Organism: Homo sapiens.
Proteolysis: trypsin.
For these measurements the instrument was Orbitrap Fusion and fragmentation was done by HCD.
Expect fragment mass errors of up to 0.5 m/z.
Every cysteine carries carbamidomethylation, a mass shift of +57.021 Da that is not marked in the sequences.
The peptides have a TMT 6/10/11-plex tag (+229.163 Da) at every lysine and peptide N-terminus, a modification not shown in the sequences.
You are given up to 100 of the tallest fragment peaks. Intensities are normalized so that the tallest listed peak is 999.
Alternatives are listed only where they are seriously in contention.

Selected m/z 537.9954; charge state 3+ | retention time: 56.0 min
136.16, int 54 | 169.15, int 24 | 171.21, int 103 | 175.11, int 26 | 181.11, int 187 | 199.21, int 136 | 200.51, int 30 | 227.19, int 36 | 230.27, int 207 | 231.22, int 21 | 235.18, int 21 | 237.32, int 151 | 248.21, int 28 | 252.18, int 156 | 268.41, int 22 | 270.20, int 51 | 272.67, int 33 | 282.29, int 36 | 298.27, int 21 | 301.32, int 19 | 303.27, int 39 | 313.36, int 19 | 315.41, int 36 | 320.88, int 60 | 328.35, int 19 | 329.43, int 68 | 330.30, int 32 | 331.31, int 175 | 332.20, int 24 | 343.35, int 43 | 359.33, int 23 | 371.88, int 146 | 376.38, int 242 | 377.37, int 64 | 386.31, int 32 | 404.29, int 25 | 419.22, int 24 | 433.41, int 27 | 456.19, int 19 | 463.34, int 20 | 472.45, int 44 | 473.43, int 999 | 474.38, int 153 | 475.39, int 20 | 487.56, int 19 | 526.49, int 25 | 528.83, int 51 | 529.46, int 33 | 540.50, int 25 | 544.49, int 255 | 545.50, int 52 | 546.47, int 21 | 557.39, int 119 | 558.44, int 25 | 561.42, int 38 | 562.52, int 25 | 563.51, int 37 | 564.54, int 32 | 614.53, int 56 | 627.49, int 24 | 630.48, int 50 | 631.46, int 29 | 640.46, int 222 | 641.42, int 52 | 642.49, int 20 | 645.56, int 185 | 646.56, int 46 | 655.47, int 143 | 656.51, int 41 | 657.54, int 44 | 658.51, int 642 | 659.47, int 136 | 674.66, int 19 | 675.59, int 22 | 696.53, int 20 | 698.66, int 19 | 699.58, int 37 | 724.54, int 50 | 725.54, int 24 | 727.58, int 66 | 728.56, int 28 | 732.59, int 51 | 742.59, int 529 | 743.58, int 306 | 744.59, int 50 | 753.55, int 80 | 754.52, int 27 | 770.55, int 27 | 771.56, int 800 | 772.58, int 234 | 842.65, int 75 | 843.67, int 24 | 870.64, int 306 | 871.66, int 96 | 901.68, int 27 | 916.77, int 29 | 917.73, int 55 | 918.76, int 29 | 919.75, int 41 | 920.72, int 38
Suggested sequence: TPETLVPTAPK
Est. probability: 0.99
Chemical formula: C68[13C]8H128N14[15N]2O21 | Error: -0.3 ppm | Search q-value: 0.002 | Taxon: Homo sapiens | Observed mass: 1610.964 Da | Stretches of unproven order: P2-E3
Fragment matches:
m/z 237.32: y2²⁺
m/z 331.31: b1
m/z 371.88: y5²⁺
m/z 376.38: y1
m/z 473.43: y2
m/z 474.38: y2 13C
m/z 529.46: a3
m/z 544.49: y3
m/z 545.50: y3 13C
m/z 557.39: b3
m/z 558.44: b3 13C
m/z 627.49: y4-H2O
m/z 640.46: b4-H2O
m/z 645.56: y4
m/z 646.56: y4 13C
m/z 658.51: b4
m/z 659.47: b4 13C
m/z 742.59: y5
m/z 743.58: y5 13C
m/z 771.56: b5
m/z 772.58: b5 13C
m/z 870.64: b6
m/z 871.66: b6 13C